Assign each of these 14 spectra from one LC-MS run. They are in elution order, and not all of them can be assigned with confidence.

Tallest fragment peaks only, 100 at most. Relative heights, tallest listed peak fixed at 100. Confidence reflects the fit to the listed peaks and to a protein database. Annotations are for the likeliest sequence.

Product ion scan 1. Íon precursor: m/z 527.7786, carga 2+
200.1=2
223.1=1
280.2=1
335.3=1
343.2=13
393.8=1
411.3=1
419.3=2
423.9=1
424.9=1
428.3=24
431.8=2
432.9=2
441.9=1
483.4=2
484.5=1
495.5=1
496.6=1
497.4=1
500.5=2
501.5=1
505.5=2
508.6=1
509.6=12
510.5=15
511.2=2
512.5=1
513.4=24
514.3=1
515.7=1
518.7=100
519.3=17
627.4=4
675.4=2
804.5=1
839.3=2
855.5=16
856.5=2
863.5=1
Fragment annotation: precursor-H2O²⁺ 518.7, b4 428.3, y4 513.4, y7 855.5, y5 627.4, y7 iso1 856.5, y4 iso1 514.3
Proposed sequence: QAPMNPQLR
Match probability: 75%
Other candidates: something unlisted - 25%

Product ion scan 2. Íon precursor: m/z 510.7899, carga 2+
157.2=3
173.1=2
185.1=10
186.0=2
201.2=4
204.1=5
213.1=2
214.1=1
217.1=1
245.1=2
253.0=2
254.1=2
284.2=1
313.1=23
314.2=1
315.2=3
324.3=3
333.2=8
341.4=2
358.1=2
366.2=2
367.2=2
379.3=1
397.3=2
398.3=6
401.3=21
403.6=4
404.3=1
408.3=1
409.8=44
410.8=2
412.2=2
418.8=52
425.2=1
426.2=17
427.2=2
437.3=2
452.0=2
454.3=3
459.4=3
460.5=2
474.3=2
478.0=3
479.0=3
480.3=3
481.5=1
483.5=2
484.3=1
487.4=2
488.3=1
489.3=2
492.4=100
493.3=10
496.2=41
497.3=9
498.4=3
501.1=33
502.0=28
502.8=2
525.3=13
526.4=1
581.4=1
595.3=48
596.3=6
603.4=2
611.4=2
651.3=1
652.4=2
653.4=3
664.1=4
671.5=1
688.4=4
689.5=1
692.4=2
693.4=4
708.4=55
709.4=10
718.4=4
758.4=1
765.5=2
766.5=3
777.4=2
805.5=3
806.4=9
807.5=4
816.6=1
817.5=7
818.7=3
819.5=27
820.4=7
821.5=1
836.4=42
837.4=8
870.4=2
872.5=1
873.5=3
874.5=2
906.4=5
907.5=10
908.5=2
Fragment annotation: y6 708.4, y7²⁺ 418.8, y5 595.3, y7-H2O²⁺ 409.8, y7 836.4, y4 496.2, y7-NH3 819.5, b3 313.1, b4 426.2, b5 525.3, b2 185.1, y6 iso1 709.4, y8 907.5, y4 iso1 497.3, y7 iso1 837.4, y3 333.2, y7-NH3 iso1 820.4, b7 817.5, y5 iso1 596.3, a4 398.3, y2 204.1, b6 688.4, a2 157.2, y8²⁺ 454.3, y3-H2O 315.2, b4 iso1 427.2, y8 iso1 908.5, b5 iso1 526.4, b6 iso1 689.5
Proposed sequence: LAQIVYEGK
Match probability: 99%

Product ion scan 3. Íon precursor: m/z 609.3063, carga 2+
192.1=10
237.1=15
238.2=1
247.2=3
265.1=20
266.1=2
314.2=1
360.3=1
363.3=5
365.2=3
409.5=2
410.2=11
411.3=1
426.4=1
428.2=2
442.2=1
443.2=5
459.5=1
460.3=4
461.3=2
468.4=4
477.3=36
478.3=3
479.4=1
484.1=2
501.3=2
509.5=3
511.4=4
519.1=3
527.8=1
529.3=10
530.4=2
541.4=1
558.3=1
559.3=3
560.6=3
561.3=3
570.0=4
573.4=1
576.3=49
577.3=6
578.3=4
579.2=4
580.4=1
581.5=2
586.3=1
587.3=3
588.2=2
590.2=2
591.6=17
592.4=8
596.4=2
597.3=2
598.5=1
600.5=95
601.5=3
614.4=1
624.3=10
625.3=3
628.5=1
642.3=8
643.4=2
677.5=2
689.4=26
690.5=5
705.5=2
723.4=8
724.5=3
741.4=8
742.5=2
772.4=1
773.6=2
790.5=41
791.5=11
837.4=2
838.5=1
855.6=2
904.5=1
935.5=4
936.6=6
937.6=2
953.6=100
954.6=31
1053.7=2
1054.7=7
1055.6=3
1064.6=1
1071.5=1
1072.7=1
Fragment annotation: y8 953.6, precursor-H2O²⁺ 600.5, y5 576.3, y7 790.5, y4 477.3, y8 iso1 954.6, y6 689.4, b2 265.1, a2 237.1, y7 iso1 791.5, b3-H2O 410.2, b4 529.3, b5-H2O 624.3, b5 642.3, b6 741.4, b6-H2O 723.4, y5 iso1 577.3, y6 iso1 690.5, y3 363.3, b4-H2O 511.4, y4-NH3 460.3, y8-H2O 935.5, y4 iso1 478.3, y5-NH3 559.3, b2-H2O 247.2, b6-H2O iso1 724.5, b7 855.6, b5 iso1 643.4, b6 iso1 742.5, b4 iso1 530.4, b3-H2O iso1 411.3
Proposed sequence: YTYTLVNSEK
Match probability: 99%

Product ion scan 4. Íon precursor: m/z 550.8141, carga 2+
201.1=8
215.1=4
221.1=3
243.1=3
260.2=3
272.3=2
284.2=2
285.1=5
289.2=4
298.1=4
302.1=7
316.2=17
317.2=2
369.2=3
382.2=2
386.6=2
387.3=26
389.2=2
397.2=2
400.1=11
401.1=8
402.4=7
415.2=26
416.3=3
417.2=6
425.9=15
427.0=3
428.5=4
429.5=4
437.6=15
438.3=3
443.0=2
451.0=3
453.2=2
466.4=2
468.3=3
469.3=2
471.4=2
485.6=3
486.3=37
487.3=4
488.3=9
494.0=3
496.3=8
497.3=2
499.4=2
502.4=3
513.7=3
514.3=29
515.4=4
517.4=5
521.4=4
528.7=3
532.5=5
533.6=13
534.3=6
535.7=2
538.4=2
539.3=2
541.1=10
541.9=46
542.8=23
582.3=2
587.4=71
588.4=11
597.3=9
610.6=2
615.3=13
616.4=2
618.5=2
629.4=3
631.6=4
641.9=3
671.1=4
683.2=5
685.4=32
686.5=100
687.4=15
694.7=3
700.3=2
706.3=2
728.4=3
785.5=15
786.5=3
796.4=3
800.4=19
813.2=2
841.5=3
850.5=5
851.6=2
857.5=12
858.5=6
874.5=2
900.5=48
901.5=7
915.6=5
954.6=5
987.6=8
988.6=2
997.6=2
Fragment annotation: y6 686.5, y5 587.4, y8 900.5, precursor-H2O²⁺ 541.9, y4 486.3, b5 514.3, a4 387.3, b4 415.2, b3 316.2, y7 785.5, y6 iso1 687.4, b6 615.3, y5 iso1 588.4, b6-H2O 597.3, y9 987.6, b2 201.1, b5-H2O 496.3, y8 iso1 901.5, b9 954.6, b3-H2O 298.1, y4 iso1 487.3, b5 iso1 515.4, y2 260.2, b8 841.5, b4 iso1 416.3, y7 iso1 786.5, y4-H2O 468.3, y9 iso1 988.6, b4-H2O 397.2, b6 iso1 616.4, b5-H2O iso1 497.3
Proposed sequence: LSDVVTPELK
Match probability: 99%

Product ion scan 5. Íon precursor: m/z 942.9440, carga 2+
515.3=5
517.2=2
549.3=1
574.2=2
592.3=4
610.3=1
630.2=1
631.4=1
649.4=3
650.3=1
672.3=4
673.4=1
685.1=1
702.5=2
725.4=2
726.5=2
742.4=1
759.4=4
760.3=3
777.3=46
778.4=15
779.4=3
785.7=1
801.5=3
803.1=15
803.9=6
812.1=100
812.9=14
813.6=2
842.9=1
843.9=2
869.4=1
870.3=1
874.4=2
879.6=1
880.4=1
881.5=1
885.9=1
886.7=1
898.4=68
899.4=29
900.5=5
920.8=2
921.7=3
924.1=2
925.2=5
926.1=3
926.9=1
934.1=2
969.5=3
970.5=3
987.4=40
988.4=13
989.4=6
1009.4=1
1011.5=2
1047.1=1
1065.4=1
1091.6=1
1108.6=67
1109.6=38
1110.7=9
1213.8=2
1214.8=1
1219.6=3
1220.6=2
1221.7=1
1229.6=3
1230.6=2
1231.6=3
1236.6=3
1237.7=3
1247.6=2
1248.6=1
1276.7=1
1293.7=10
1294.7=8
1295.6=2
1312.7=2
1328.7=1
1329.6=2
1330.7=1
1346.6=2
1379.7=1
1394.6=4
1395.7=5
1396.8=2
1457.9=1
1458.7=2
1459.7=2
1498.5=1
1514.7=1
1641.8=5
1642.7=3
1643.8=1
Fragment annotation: y15²⁺ 812.1, y8 898.4, y10 1108.6, b7 777.3, b9 987.4, y10 iso1 1109.6, y8 iso1 899.4, b7 iso1 778.4, y15-H2O²⁺ 803.1, b9 iso1 988.4, y12 1293.7, y12 iso1 1294.7, b15 1641.8, b7-H2O 759.4, y6 672.3, y13 1394.6, b5 592.3, y11 1236.6, b9-H2O 969.5, y11-NH3 1219.6, y11 iso1 1237.7, b15 iso1 1642.7, y7 801.5, b6 649.4, precursor-H2O²⁺ 934.1, y11-NH3 iso1 1220.6, b6 iso1 650.3, y6 iso1 673.4
Proposed sequence: FDPMTGQPIPEGNEQPK
Match probability: 99%

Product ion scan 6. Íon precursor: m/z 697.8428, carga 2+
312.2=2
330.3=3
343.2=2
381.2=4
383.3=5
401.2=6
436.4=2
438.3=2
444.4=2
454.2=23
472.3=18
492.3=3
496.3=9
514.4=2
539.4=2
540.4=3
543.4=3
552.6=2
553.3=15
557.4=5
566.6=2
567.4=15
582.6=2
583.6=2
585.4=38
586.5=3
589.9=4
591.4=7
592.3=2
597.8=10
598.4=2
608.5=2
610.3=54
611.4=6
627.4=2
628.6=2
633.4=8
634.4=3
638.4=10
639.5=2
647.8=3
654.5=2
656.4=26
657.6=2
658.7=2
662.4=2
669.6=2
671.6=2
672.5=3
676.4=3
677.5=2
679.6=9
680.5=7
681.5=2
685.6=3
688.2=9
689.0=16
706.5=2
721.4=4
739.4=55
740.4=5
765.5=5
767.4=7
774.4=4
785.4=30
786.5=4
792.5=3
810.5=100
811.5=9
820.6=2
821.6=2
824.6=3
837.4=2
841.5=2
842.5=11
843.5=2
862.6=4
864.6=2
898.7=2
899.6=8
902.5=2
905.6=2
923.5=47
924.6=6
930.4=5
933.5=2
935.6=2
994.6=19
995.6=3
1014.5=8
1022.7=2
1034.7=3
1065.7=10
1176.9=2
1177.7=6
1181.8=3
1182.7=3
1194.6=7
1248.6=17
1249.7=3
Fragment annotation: y8 810.5, y7 739.4, y6 610.3, y9 923.5, b6 585.4, b8 785.4, b7 656.4, b5-H2O 454.2, y10 994.6, b5 472.3, b13 1248.6, precursor-H2O²⁺ 689.0, y5 553.3, b6-H2O 567.4, b9 842.5, y11 1065.7, y12²⁺ 597.8, b7-H2O 638.4, y8 iso1 811.5, y4 496.3, b10 899.6, b11 1014.5, y12 1194.6, b4 401.2, y9 iso1 924.6, y6 iso1 611.4, y7 iso1 740.4, b4-H2O 383.3, a6 557.4, y3 381.2, b8 iso1 786.5, y7-H2O 721.4, y8-H2O 792.5, y10 iso1 995.6, b13 iso1 1249.7, b6 iso1 586.5, b3 330.3, b9-H2O 824.6, b3-H2O 312.2, b7 iso1 657.6, a5 444.4, b9 iso1 843.5, b7-H2O iso1 639.5
Proposed sequence: SLEAAIAEGGDYAK
Match probability: 99%

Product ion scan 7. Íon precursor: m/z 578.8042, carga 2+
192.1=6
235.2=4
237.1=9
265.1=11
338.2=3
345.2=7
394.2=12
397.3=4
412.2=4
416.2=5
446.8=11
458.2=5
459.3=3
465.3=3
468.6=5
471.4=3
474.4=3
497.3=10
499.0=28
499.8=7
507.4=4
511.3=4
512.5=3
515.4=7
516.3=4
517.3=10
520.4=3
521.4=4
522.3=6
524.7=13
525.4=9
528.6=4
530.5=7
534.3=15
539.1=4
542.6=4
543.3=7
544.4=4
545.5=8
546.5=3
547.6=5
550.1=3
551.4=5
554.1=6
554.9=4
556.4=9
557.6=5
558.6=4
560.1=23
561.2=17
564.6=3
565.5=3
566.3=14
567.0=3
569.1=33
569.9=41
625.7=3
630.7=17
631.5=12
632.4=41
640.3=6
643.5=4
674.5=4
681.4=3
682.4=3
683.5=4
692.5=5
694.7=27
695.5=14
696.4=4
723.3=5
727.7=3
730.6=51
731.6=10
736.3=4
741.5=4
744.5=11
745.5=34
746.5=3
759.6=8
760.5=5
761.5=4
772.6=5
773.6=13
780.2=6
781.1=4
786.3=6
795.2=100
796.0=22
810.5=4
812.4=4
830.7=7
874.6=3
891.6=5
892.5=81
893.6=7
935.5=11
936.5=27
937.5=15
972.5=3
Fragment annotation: y8 892.5, y6 632.4, precursor-H2O²⁺ 569.9, y7 745.5, b3-H2O 394.2, y8²⁺ 446.8, b2 265.1, y5 517.3, a4 or y9²⁺ 497.3, a2 237.1, b4 525.4, y3 345.2, y8 iso1 893.6, b5 640.3, y4 416.2, b6-H2O 723.3, b3 412.2, b7 812.4, b6 741.5, b4-H2O 507.4, y7 iso1 746.5, y8-H2O 874.6
Proposed sequence: YTFIDTAGIR
Match probability: 99%

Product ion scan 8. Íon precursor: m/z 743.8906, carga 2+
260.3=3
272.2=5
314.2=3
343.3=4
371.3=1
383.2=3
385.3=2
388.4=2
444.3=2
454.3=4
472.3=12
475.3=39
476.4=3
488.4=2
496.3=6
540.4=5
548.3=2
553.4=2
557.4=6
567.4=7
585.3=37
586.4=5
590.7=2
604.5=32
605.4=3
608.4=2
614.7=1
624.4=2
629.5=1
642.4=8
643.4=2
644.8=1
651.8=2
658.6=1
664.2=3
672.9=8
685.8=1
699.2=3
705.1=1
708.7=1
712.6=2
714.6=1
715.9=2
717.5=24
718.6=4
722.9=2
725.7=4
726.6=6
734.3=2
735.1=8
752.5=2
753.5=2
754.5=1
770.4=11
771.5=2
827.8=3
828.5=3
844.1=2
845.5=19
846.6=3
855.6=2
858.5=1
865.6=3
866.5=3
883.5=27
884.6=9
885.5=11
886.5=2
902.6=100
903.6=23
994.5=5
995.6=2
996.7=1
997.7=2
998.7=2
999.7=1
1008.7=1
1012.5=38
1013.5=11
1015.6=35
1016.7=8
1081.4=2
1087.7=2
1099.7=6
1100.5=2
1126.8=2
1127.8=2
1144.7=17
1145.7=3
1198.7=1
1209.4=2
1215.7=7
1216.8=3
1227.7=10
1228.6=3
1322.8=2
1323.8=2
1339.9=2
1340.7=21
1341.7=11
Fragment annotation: y8 902.6, y4 475.3, b10 1012.5, b6 585.3, y9 1015.6, y5 604.5, b9 883.5, y6 717.5, y8 iso1 903.6, b13 1340.7, y7 845.5, y10 1144.7, b5 472.3, b13 iso1 1341.7, b8 770.4, b10 iso1 1013.5, y8-NH3 885.5, b12 1227.7, b9 iso1 884.6, precursor-H2O²⁺ 735.1, b7 642.4, y9 iso1 1016.7, y12²⁺ 672.9, y11 1215.7, b6-H2O 567.4, b11 1099.7, a6 557.4, b10-H2O 994.5, b3 272.2, b5-H2O 454.3, b4 343.3, y6 iso1 718.6, y5 iso1 605.4, y10 iso1 1145.7, y2 260.3, y7 iso1 846.6, y7-NH3 828.5, b12 iso1 1228.6, b9-H2O 865.6, y4 iso1 476.4, y11 iso1 1216.8, b8 iso1 771.5, y11²⁺ 608.4, b8-NH3 753.5, b7-H2O 624.4, b7 iso1 643.4, y8-NH3 iso1 886.5
Proposed sequence: AAEAELGQIESQLK
Match probability: 99%

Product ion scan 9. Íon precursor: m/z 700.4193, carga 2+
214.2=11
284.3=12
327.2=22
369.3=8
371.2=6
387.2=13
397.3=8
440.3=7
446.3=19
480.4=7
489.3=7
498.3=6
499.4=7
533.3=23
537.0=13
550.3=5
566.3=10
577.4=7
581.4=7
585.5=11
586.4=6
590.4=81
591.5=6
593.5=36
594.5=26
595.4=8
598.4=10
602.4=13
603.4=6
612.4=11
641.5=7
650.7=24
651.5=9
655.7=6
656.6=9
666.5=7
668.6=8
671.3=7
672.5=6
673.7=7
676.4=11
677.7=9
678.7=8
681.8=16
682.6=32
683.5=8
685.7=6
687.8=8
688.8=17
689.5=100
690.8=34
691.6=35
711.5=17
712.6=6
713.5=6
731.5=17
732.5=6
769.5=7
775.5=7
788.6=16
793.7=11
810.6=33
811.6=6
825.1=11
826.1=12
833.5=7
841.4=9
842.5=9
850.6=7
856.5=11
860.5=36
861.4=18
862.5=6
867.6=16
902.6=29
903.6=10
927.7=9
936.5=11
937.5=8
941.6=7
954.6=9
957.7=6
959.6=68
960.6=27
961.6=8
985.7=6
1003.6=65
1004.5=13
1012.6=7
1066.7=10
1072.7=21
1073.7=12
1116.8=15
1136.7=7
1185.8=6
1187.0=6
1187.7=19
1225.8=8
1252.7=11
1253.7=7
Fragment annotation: y7 689.5, y6 590.4, y12²⁺ 593.5, precursor-H2O²⁺ 691.6, b8 810.6, y9 902.6, y5 533.3, y4 446.3, b7 711.5, y8 788.6, b9 867.6, b6 612.4, b10-H2O 936.5, y9 iso1 903.6, b10 954.6, b10-H2O iso1 937.5, b13 1225.8, b12-H2O 1136.7, b5-H2O 480.4, y7-H2O 671.3, b9-NH3 850.6, y6 iso1 591.5, a4 371.2, b8 iso1 811.6, b5 498.3, y12 1185.8, b7 iso1 712.6
Proposed sequence: TLAIVNVVGSSIAR
Match probability: 99%

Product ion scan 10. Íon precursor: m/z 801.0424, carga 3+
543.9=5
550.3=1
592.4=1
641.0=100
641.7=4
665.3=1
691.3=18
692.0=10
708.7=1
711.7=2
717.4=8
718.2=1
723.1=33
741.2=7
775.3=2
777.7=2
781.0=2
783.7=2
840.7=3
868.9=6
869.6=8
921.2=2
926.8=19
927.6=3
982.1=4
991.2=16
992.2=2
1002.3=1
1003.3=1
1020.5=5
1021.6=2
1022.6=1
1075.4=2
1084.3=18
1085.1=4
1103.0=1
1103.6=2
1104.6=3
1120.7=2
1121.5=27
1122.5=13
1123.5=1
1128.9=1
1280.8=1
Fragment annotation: y12²⁺ 641.0, y20³⁺ 723.1, b10 1121.5, y18²⁺ 926.8, y20²⁺ 1084.3, y13²⁺ 691.3, y19²⁺ 991.2, b10 iso1 1122.5, y14²⁺ 741.2, y17²⁺ 868.9, b9 1020.5, y10²⁺ 543.9, y19-H2O²⁺ 982.1, y16²⁺ 840.7, b10-NH3 1104.6, b9 iso1 1021.6, b10-H2O 1103.6
Proposed sequence: AYWEDGAQVTPPHDTGIMDAVK
Match probability: 90%

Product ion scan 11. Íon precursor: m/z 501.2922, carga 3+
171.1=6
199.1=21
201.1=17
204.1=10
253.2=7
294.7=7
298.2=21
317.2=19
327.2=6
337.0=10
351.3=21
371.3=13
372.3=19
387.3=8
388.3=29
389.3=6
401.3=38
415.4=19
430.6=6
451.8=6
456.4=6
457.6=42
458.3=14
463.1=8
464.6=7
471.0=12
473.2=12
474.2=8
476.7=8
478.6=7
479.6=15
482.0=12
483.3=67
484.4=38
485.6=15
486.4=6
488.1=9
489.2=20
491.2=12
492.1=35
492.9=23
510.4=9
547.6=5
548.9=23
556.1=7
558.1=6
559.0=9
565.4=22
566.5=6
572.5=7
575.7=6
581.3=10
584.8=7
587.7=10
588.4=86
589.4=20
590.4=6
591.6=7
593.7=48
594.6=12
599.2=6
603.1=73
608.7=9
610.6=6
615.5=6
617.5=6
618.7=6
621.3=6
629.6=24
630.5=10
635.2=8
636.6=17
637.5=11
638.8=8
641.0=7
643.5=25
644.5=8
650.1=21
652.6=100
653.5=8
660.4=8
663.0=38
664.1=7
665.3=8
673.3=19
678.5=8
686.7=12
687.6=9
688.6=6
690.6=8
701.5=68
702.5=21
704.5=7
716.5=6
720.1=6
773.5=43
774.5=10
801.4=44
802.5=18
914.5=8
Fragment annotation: y12²⁺ 652.6, y6 588.4, y11²⁺ 603.1, y7 701.5, y5-H2O 483.3, b11²⁺ 593.7, b7 801.4, b8²⁺ 457.6, b7²⁺ 401.3, y4 388.3, b10-H2O²⁺ 548.9, b12²⁺ 650.1, b3 298.2, y7²⁺ 351.3, b2 199.1, y7 iso1 702.5, y6 iso1 589.4, y8²⁺ 415.4, y3 317.2, b6 673.3, b7 iso1 802.5, y4-NH3 371.3, y2 204.1, b5 510.4, b13²⁺ 678.5, b8 914.5, y6²⁺ 294.7, y4 iso1 389.3
Proposed sequence: VVVPDYQLSLAIGK
Match probability: 99%

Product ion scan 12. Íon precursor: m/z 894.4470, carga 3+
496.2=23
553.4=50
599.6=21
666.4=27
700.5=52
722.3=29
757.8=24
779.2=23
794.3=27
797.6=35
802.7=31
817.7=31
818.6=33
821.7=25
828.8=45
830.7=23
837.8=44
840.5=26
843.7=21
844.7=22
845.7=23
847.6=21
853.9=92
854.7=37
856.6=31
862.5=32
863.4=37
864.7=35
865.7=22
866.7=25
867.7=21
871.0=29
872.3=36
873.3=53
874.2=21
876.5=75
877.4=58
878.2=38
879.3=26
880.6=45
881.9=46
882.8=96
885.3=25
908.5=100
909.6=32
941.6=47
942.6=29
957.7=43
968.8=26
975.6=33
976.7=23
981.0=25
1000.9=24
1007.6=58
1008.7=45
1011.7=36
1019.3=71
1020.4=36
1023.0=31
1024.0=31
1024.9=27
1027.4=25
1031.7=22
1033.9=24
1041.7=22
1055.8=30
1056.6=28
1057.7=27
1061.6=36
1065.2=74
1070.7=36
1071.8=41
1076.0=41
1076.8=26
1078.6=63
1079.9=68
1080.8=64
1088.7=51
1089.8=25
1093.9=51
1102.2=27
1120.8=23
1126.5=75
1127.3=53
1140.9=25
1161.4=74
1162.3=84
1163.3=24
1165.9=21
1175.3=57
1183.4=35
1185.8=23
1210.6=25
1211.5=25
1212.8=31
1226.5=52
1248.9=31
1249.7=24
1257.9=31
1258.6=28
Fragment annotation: y8 908.5, y18²⁺ 853.9, b23²⁺ 1065.2, y10 1078.6, y9 1007.6, b25²⁺ 1175.3, b11 1088.7, b24²⁺ 1093.9, y5 553.4, y21²⁺ 1011.7, y17²⁺ 797.6, b10 975.6, y8 iso1 909.6, b9 862.5, b18²⁺ 802.7, y6 666.4, b26²⁺ 1210.6, b11 iso1 1089.8, b10 iso1 976.7, y4 496.2
Proposed sequence: ALSETSATTIIGGGDSAAAVNQLGYADK
Match probability: 90%

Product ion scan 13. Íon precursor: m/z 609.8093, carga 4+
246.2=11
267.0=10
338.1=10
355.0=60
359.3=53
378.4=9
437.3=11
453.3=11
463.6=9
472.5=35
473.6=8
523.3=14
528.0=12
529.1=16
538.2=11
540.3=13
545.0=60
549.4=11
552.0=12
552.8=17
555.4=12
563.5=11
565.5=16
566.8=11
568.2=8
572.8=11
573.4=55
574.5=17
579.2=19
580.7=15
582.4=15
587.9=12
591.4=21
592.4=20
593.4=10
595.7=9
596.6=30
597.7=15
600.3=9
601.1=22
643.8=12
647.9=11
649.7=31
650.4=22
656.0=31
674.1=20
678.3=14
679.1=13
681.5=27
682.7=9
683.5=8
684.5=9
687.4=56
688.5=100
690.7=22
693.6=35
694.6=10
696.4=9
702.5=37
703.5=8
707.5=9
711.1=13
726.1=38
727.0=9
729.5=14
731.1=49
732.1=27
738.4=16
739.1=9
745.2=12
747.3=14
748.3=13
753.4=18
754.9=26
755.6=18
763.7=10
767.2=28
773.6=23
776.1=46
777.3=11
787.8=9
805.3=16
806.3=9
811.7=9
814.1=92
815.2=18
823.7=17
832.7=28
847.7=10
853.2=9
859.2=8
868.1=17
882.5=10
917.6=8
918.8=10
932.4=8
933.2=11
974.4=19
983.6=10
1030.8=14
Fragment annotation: y13²⁺ 687.4, y5 573.4, y3 359.3, b14²⁺ 776.1, y6 702.5, y4 472.5, b15²⁺ 832.7, y7 773.6, y7-H2O 755.6, y5 iso1 574.5, b16²⁺ 868.1, y5-H2O 555.4, y2 246.2, b4-H2O 453.3, y6-H2O 684.5, b5 600.3, y4 iso1 473.6, y6 iso1 703.5
Proposed sequence: EILDEYATKDDAEGLAETILAR
Match probability: 99%

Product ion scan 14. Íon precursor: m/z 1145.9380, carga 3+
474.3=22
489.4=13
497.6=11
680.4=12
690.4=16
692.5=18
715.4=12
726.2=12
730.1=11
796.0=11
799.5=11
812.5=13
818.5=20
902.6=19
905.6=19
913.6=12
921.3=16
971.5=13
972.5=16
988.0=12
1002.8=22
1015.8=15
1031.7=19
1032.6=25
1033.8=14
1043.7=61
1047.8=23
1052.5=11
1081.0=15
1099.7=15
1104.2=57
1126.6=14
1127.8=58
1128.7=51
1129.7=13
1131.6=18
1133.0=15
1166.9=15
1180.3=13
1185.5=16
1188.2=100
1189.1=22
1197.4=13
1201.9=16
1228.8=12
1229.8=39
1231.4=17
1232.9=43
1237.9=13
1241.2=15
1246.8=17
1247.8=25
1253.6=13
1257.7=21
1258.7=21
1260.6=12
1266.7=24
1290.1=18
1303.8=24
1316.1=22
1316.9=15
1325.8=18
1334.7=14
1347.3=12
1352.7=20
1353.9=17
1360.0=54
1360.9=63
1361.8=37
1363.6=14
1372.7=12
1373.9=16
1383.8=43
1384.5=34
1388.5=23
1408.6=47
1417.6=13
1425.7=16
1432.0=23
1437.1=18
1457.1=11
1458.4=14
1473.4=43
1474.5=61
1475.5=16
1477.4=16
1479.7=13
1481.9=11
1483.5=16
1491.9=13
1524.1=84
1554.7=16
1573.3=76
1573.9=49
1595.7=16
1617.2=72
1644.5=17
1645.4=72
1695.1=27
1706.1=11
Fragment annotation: b22-H2O²⁺ 1188.2, b29²⁺ 1524.1, b30²⁺ 1573.3, b31²⁺ 1617.2, b32²⁺ 1645.4, b26²⁺ 1360.9, y11 1043.7, b28²⁺ 1474.5, b20²⁺ 1104.2, b23²⁺ or y24²⁺ 1232.9, y27²⁺ 1383.8, y13 1229.8, b19²⁺ 1047.8, b24²⁺ 1290.1, b25²⁺ or y14-NH3 1325.8, y10 972.5, b12-NH3 1363.6, y29²⁺ 1491.9, b27²⁺ 1417.6, b9 971.5, b22²⁺ 1197.4, y5 489.4, b13 1479.7, y7 715.4
Proposed sequence: INILDTPGFFDFVGEVEEAISVADAAIIVVSGK
Match probability: 90%

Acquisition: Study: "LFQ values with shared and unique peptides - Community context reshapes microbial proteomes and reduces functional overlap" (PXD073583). Cell pellets sonicated, proteins separated by SDS-PAGE with in-gel digestion, or S-Trap plus basic pH reversed-phase fractionation for pairwise pellets; supernatants enriched with StrataClean beads then gel. C18 nanoLC, CID data-dependent MS/MS on LTQ Orbitrap, Velos Pro or Elite. The digestion used trypsin. The data were collected using CID fragmentation. MS2 resolution: low (0.5 m/z tolerance).